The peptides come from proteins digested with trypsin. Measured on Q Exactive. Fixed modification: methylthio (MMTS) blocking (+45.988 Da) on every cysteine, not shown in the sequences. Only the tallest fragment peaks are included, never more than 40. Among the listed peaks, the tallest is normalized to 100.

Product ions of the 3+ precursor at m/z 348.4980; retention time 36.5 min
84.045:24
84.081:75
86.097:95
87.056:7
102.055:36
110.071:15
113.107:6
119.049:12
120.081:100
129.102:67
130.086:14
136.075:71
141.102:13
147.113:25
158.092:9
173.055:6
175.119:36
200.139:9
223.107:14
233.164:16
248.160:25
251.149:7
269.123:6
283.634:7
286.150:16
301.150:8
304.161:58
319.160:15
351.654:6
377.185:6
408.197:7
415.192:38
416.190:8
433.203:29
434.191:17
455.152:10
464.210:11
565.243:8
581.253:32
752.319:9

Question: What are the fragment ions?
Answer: 175.119 y1 | 304.161 y2 | 433.203 y3 | 752.319 y6 | 464.210 b4 | 158.092 y1-NH3 | 286.150 y2-H2O | 415.192 y3-H2O | 301.150 int KGD | 84.045 immonium E-H2O | 84.081 immonium K-NH3 | 102.055 immonium E | 120.081 immonium F | 136.075 immonium Y

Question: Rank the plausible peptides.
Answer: YKGDFEER [99%]

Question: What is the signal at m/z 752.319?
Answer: mz=752.319; ion=y6; description=the last 6 residues (GDFEER), charge 1+